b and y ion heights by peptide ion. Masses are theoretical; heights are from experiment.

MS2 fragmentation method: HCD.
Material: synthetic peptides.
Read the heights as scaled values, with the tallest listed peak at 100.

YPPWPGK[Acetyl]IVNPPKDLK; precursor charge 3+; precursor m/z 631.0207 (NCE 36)
m/z:147.113 | y:19 | ion:y1
m/z:260.197 | y:28 | ion:y2
m/z:261.123 | y:19 | ion:b2
m/z:349.216 | y:5 | ion:y6++
m/z:358.176 | y:3 | ion:b3
m/z:375.224 | y:9 | ion:y3
m/z:503.319 | y:2 | ion:y4
m/z:544.255 | y:11 | ion:b4
m/z:600.372 | y:20 | ion:y5
m/z:625.877 | y:1 | ion:y11++
m/z:674.403 | y:31 | ion:y12++
m/z:697.424 | y:100 | ion:y6
m/z:767.443 | y:5 | ion:y13++
m/z:811.467 | y:28 | ion:y7
m/z:815.969 | y:2 | ion:y14++
m/z:864.496 | y:2 | ion:y15++
m/z:868.435 | y:12 | ion:b7
m/z:910.536 | y:15 | ion:y8
m/z:981.519 | y:14 | ion:b8
m/z:1023.620 | y:8 | ion:y9
m/z:1250.747 | y:4 | ion:y11
m/z:1347.799 | y:25 | ion:y12

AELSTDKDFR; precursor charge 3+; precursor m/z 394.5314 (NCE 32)
m/z:175.119 | y:36 | ion:y1
m/z:201.087 | y:32 | ion:b2
m/z:283.158 | y:8 | ion:y4++
m/z:322.187 | y:100 | ion:y2
m/z:340.672 | y:12 | ion:y5++
m/z:373.190 | y:2 | ion:b7++
m/z:391.196 | y:28 | ion:y6++
m/z:430.703 | y:1 | ion:b8++
m/z:434.712 | y:57 | ion:y7++
m/z:437.214 | y:35 | ion:y3
m/z:491.254 | y:16 | ion:y8++
m/z:555.775 | y:3 | ion:y9++
m/z:565.309 | y:44 | ion:y4
m/z:617.278 | y:3 | ion:b6
m/z:680.336 | y:39 | ion:y5
m/z:781.384 | y:28 | ion:y6
m/z:868.416 | y:38 | ion:y7

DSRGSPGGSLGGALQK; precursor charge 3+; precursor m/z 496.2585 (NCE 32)
m/z:147.113 | y:7 | ion:y1
m/z:275.171 | y:11 | ion:y2
m/z:300.640 | y:3 | ion:b6++
m/z:329.151 | y:5 | ion:b7++
m/z:343.713 | y:5 | ion:y7++
m/z:357.662 | y:7 | ion:b8++
m/z:388.255 | y:7 | ion:y3
m/z:401.178 | y:10 | ion:b9++
m/z:457.720 | y:2 | ion:b10++
m/z:459.293 | y:4 | ion:y4
m/z:486.231 | y:1 | ion:b11++
m/z:492.777 | y:1 | ion:y11++
m/z:503.221 | y:17 | ion:b5
m/z:516.314 | y:15 | ion:y5
m/z:573.336 | y:100 | ion:y6
m/z:657.295 | y:11 | ion:b7
m/z:686.420 | y:12 | ion:y7
m/z:714.317 | y:20 | ion:b8
m/z:801.349 | y:49 | ion:b9
m/z:830.473 | y:1 | ion:y9
m/z:887.495 | y:2 | ion:y10

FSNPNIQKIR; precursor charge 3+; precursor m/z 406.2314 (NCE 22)
m/z:175.119 | y:3 | ion:y1
m/z:235.108 | y:16 | ion:b2
m/z:288.203 | y:4 | ion:y2
m/z:349.151 | y:2 | ion:b3
m/z:386.245 | y:4 | ion:y6++
m/z:416.298 | y:4 | ion:y3
m/z:434.772 | y:88 | ion:y7++
m/z:491.793 | y:78 | ion:y8++
m/z:535.309 | y:100 | ion:y9++
m/z:544.357 | y:6 | ion:y4
m/z:560.246 | y:2 | ion:b5
m/z:657.441 | y:3 | ion:y5
m/z:771.484 | y:2 | ion:y6
m/z:868.536 | y:4 | ion:y7

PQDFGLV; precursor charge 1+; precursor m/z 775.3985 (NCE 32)
m/z:226.119 | y:44 | ion:b2
m/z:231.170 | y:3 | ion:y2
m/z:288.192 | y:2 | ion:y3
m/z:341.146 | y:100 | ion:b3
m/z:435.260 | y:1 | ion:y4
m/z:488.214 | y:19 | ion:b4
m/z:545.235 | y:17 | ion:b5
m/z:658.320 | y:15 | ion:b6
m/z:678.346 | y:2 | ion:y6

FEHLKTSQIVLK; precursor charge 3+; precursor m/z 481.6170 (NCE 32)
m/z:147.113 | y:100 | ion:y1
m/z:260.197 | y:77 | ion:y2
m/z:277.118 | y:28 | ion:b2
m/z:328.182 | y:4 | ion:b5++
m/z:359.265 | y:38 | ion:y3
m/z:378.706 | y:3 | ion:b6++
m/z:414.177 | y:64 | ion:b3
m/z:458.795 | y:15 | ion:y8++
m/z:472.349 | y:31 | ion:y4
m/z:486.251 | y:22 | ion:b8++
m/z:515.337 | y:11 | ion:y9++
m/z:527.261 | y:26 | ion:b4
m/z:542.793 | y:29 | ion:b9++
m/z:583.866 | y:59 | ion:y10++
m/z:592.327 | y:10 | ion:b10++
m/z:600.408 | y:13 | ion:y5
m/z:648.388 | y:13 | ion:y11++
m/z:655.356 | y:10 | ion:b5
m/z:687.440 | y:28 | ion:y6
m/z:756.404 | y:3 | ion:b6
m/z:788.488 | y:44 | ion:y7
m/z:916.583 | y:32 | ion:y8
m/z:971.495 | y:17 | ion:b8
m/z:1029.667 | y:13 | ion:y9
m/z:1084.579 | y:12 | ion:b9
m/z:1183.647 | y:4 | ion:b10

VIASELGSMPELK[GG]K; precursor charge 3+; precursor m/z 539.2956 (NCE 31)
m/z:147.113 | y:5 | ion:y1
m/z:213.160 | y:20 | ion:b2
m/z:284.197 | y:3 | ion:b3
m/z:364.719 | y:58 | ion:y5++
m/z:371.229 | y:2 | ion:b4
m/z:389.251 | y:11 | ion:y2
m/z:430.239 | y:4 | ion:y6++
m/z:500.271 | y:5 | ion:b5
m/z:502.335 | y:12 | ion:y3
m/z:558.808 | y:2 | ion:y9++
m/z:613.356 | y:5 | ion:b6
m/z:623.329 | y:2 | ion:y10++
m/z:631.377 | y:10 | ion:y4
m/z:670.377 | y:3 | ion:b7
m/z:702.364 | y:5 | ion:y12++
m/z:728.430 | y:100 | ion:y5
m/z:757.409 | y:4 | ion:b8
m/z:859.471 | y:8 | ion:y6
m/z:946.503 | y:8 | ion:y7
m/z:985.502 | y:3 | ion:b10
m/z:1003.524 | y:25 | ion:y8
m/z:1116.608 | y:6 | ion:y9

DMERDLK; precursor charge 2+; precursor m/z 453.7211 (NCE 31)
m/z:147.113 | y:67 | ion:y1
m/z:247.075 | y:6 | ion:b2
m/z:260.197 | y:67 | ion:y2
m/z:396.208 | y:15 | ion:y6++
m/z:531.325 | y:7 | ion:y4
m/z:532.218 | y:32 | ion:b4
m/z:647.245 | y:100 | ion:b5
m/z:660.367 | y:24 | ion:y5
m/z:760.329 | y:14 | ion:b6
m/z:791.408 | y:3 | ion:y6

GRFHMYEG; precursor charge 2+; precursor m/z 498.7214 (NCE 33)
m/z:205.082 | y:3 | ion:y2
m/z:214.130 | y:4 | ion:b2
m/z:249.632 | y:17 | ion:b4++
m/z:315.152 | y:28 | ion:b5++
m/z:361.198 | y:3 | ion:b3
m/z:368.145 | y:4 | ion:y3
m/z:396.684 | y:15 | ion:b6++
m/z:461.205 | y:11 | ion:b7++
m/z:498.257 | y:100 | ion:b4
m/z:629.298 | y:52 | ion:b5
m/z:792.361 | y:10 | ion:b6

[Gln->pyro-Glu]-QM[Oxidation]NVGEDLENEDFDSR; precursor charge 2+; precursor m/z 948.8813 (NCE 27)
m/z:175.119 | y:25 | ion:y1
m/z:259.075 | y:16 | ion:b2
m/z:262.151 | y:40 | ion:y2
m/z:373.118 | y:88 | ion:b3
m/z:377.178 | y:15 | ion:y3
m/z:472.186 | y:76 | ion:b4
m/z:524.246 | y:20 | ion:y4
m/z:529.208 | y:21 | ion:b5
m/z:639.273 | y:25 | ion:y5
m/z:658.250 | y:9 | ion:b6
m/z:762.826 | y:7 | ion:y13++
m/z:768.316 | y:19 | ion:y6
m/z:773.277 | y:13 | ion:b7
m/z:882.359 | y:43 | ion:y7
m/z:1011.401 | y:40 | ion:y8
m/z:1124.485 | y:30 | ion:y9
m/z:1239.512 | y:39 | ion:y10
m/z:1425.576 | y:100 | ion:y12